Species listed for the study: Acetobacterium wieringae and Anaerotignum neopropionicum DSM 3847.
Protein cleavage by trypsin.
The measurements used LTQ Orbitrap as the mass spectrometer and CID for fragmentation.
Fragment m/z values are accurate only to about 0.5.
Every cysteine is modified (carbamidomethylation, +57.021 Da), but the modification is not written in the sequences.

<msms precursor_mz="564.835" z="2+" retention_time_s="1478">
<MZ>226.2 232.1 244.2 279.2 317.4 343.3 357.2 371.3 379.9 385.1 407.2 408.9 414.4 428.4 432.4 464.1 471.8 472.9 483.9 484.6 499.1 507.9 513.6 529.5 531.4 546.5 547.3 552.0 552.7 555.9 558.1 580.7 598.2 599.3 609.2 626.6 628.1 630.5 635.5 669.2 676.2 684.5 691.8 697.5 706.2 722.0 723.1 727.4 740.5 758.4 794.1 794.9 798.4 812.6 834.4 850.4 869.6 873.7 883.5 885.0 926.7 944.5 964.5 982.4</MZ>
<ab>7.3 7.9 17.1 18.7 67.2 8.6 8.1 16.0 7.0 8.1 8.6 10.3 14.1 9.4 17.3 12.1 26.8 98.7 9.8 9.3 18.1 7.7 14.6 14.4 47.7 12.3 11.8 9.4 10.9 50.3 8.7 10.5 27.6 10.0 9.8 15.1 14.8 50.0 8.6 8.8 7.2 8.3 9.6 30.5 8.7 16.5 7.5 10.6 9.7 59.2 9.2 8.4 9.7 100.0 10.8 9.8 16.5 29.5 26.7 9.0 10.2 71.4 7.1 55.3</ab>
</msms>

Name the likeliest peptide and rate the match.
ALADKVVDAVK (confidence 0.99)

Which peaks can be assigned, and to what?
317.4 -> y3+; 343.3 -> a4+; 371.3 -> b4+; 379.9 -> y7++; 432.4 -> y4+; 472.9 -> y9++; 499.1 -> b5+; 529.5 -> y10++; 531.4 -> y5+; 555.9 -> parent-H2O++; 598.2 -> b6+; 599.3 -> b6+ M+1; 630.5 -> y6+; 697.5 -> b7+; 740.5 -> y7-H2O+; 758.4 -> y7+; 812.6 -> b8+; 873.7 -> y8+; 883.5 -> b9+; 944.5 -> y9+; 964.5 -> b10-H2O+; 982.4 -> b10+

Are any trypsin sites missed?
1 (after K5).

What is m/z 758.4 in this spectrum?
The m/z 758.4 peak is y7+, meaning the last 7 residues (KVVDAVK), charge 1+.

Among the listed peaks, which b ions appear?
b4, b5, b6, b7, b8, b9 and b10.